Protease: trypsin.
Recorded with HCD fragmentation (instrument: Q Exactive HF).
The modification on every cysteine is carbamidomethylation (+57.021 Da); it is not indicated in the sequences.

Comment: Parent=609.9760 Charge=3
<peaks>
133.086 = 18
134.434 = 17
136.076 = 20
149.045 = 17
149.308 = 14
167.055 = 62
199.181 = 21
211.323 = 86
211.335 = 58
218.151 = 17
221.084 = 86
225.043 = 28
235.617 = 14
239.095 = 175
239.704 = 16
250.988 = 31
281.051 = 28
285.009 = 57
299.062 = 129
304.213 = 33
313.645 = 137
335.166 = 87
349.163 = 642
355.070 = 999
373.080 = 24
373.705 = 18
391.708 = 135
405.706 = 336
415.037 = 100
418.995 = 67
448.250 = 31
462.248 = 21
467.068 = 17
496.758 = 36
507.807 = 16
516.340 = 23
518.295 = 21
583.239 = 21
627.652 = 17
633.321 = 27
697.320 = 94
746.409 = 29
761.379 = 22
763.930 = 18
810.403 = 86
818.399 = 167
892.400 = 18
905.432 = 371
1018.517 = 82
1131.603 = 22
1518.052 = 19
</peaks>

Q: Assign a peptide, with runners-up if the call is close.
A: RM(ox)GHAGALISGGADTAQAK
Probability correct: 99%
Other contenders: none found

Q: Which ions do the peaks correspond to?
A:
- y2, 218.151
- y5, 518.295
- y6, 633.321
- y8, 761.379
- y9, 818.399
- y10, 905.432
- y11, 1018.517
- y12, 1131.603
- b6^2, 313.645
- b7, 697.320
- b7^2, 349.163
- b8, 810.403
- b8^2, 405.706
- b9^2, 462.248
- b8-64, 746.409
- b10-18^2, 496.758